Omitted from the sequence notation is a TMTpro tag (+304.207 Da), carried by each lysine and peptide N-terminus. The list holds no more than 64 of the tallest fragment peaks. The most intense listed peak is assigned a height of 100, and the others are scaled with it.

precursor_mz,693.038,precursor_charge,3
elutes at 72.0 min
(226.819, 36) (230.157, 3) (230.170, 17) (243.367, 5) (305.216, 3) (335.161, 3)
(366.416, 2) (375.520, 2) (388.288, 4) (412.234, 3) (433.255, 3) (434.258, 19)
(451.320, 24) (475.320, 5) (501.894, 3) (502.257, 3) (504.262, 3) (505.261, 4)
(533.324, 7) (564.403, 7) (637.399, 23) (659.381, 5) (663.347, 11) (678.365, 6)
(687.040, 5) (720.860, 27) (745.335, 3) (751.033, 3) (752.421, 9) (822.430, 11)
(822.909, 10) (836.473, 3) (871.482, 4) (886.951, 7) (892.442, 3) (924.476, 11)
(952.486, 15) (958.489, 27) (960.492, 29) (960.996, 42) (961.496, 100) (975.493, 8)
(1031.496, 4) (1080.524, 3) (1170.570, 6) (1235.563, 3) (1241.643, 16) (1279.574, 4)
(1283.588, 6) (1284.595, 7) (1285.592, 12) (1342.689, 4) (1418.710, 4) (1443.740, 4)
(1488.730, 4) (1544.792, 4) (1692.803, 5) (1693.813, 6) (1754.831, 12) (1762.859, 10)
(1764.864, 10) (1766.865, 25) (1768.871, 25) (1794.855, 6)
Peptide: EVTTTPLAADDWK with a sodium ion in place of a proton (+21.982 Da); the site is not settled - 0.90
Precursor neutral mass: 2076.092 Da
Annotated peaks: 451.320 (y1) | 637.399 (y2) | 752.421 (y3) | 1241.643 (y8) | 1342.689 (y9) | 1443.740 (y10) | 1544.792 (y11) | 822.430 (y12++) | 434.258 (b1) | 533.324 (b2) | 836.473 (b5) | 687.040 (precursor-H2O+++) | 305.216 (cleaved tag)

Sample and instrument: enzyme=trypsin. The instrument used was Orbitrap Fusion Lumos.